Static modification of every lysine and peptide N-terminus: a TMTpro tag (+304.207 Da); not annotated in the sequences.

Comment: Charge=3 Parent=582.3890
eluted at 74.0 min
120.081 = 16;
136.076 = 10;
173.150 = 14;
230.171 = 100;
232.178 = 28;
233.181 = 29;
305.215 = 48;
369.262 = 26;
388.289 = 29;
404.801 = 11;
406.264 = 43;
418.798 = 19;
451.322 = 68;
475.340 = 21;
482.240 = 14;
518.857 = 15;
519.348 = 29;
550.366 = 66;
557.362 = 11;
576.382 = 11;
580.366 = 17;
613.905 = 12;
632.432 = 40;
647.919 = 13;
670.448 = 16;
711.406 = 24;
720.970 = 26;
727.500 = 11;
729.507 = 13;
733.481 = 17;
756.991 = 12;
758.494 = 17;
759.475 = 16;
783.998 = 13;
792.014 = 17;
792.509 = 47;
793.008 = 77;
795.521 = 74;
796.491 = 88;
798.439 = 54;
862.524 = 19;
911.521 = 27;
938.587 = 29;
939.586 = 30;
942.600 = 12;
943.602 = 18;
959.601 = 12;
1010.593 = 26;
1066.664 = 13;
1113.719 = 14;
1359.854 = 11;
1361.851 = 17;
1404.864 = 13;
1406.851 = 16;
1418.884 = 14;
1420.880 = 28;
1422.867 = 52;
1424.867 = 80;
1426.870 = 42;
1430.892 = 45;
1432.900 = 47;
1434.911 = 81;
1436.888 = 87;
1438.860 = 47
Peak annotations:
| m/z | ion |
|---|---|
| 451.322 | y1+ +K |
| 1113.719 | y4+ +TEK |
| 557.362 | y4++ |
| 613.905 | y5++ +L |
| 670.448 | y6++ +L |
| 406.264 | b1+ +T |
| 519.348 | b2+ +L |
| 632.432 | b3+ +L |
| 733.481 | b4+ +T |
| 862.524 | b5+ +E |
| 647.919 | b6++ +K |
| 576.382 | precursor-H2O+++ |
| 305.215 | cleaved tag |
Assignment: TLLTEKK, 0.90
Modifications: only the fixed ones | Formula: C61[13C]21H144N12[15N]6O21 | Calculated mass: 1744.1280 Da | Error: +9.8 ppm | Intensity explained: 17% | Bond coverage: 6 of 6 | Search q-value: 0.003 | Taxon: Mus musculus | Order taken from the database: none

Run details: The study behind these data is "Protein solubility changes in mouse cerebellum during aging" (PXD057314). Sample from Mus musculus. The study examines how protein solubility in mouse cerebellum changes with age, profiling soluble and insoluble (insolubilome) tissue fractions. Samples were pooled in one 18-plex TMT set, and each run is one basic pH reverse phase fraction of that pooled mix. Recorded for this sample: run type: fraction series; material: cerebellum; fraction: 30. The protein sample was treated with trypsin for digestion. Data were collected with HCD fragmentation on Orbitrap Exploris 480.